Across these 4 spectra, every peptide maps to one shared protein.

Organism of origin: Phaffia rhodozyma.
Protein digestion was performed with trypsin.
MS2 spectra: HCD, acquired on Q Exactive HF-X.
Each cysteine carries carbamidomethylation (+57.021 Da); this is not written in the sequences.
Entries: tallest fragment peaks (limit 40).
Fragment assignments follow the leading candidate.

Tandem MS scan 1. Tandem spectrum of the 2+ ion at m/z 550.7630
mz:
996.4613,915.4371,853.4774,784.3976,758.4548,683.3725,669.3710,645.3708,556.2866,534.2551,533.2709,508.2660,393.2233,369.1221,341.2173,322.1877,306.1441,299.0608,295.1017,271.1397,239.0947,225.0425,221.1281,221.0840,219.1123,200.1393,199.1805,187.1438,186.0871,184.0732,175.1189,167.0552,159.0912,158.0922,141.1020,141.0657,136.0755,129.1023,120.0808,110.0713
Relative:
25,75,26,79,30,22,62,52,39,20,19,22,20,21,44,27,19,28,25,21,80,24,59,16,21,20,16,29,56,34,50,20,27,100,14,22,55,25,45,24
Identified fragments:
175.1189,y1+ +R
393.2233,y3+ +FA
556.2866,y4+ +Y
669.3710,y5+ +L
784.3976,y6+ +D
915.4371,y7+ +M
186.0871,b2+ +NA
158.0922,a2+
219.1123,internal-FA
120.0808,F immonium
136.0755,Y immonium
Likeliest peptide: NAMDLYFAR (confidence 99%)
Probably mixed in: TFGIGGDLPPK (2+, m/z 551.30): b3+ 306.1441, y3+ 341.2173, b6+ 533.2709, y7+ 683.3725, y9+ 853.4774

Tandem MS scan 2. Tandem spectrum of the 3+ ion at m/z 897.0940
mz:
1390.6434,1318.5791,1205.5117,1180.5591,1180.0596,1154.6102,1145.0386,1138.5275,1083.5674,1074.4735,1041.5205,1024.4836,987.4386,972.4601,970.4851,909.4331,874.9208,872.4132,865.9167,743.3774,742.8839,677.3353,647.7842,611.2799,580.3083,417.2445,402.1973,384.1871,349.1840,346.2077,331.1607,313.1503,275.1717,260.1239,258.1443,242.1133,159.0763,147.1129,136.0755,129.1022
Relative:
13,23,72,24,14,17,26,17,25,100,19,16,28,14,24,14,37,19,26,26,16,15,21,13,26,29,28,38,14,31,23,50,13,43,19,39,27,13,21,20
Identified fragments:
147.1129,y1+ +K
275.1717,y2+ +Q
346.2077,y3+ +A
417.2445,y4+ +A
580.3083,y5+ +Y
743.3774,y6+ +Y
872.4132,y7+ +E
987.4386,y8+ +D
1074.4735,y9+ +S
1205.5117,y10+ +M
972.4601,y17++
1180.0596,y21++
159.0763,b2+ +TG
260.1239,b3+ +T
331.1607,b4+ +A
402.1973,b5+ +A
742.8839,b15++
909.4331,b18++ +MSD
129.1022,y1-H2O+
258.1443,y2-NH3+
242.1133,b3-H2O+
313.1503,b4-H2O+
384.1871,b5-H2O+
677.3353,b14-H2O++
136.0755,Y immonium
1180.5591,y21++ M+1
Likeliest peptide: TGTAASEKPKEEAALMSDEYYAAQK (confidence 99%)

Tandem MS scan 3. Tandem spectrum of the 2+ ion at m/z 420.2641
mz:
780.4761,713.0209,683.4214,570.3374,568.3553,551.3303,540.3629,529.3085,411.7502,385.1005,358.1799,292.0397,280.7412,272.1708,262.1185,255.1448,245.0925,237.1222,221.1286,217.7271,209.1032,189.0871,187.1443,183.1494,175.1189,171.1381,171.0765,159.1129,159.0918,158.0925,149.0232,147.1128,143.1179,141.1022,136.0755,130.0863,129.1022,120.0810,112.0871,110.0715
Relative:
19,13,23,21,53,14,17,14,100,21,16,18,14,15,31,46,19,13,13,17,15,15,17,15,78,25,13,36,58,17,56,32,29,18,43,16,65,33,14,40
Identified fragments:
175.1189,y1+ +R
272.1708,y2+ +P
570.3374,y5+ +NLA
683.4214,y6+ +L
568.3553,b5+
158.0925,y1-NH3+
255.1448,y2-NH3+
551.3303,b5-NH3+
540.3629,a5+
411.7502,parent-NH3++
112.0871,R-NH3 immonium
Likeliest peptide: RLNLAPR (confidence 98%)

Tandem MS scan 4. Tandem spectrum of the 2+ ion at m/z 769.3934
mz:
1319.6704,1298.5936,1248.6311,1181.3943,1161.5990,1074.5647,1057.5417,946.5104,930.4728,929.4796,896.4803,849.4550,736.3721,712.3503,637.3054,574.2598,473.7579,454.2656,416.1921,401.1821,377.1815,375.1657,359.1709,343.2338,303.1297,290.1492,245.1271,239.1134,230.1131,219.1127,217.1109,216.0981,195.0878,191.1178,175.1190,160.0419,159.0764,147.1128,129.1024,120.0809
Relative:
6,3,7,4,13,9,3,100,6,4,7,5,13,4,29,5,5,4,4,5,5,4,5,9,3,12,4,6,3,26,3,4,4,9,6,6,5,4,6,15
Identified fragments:
175.1190,y1+ +R
637.3054,y6+
736.3721,y7+ +V
849.4550,y8+ +L
946.5104,y9+ +P
473.7579,y9++
1074.5647,y10+ +Q
1161.5990,y11+ +S
1248.6311,y12+ +S
1319.6704,y13+ +A
219.1127,b2+ +FA
290.1492,b3+ +A
377.1815,b4+ +S
929.4796,y9-NH3+
1057.5417,y10-NH3+
359.1709,b4-H2O+
574.2598,b6-H2O+
191.1178,a2+
159.0764,internal-AS
216.0981,internal-SQ
230.1131,internal-AAS
303.1297,internal-SSQ
120.0809,F immonium
Likeliest peptide: FAASSQPLVGGNSFR (confidence 99%)

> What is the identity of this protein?
Translation initiation factor 4F, ribosome/mRNA-bridging subunit (EIF-4G) (A0A0F7SGR1).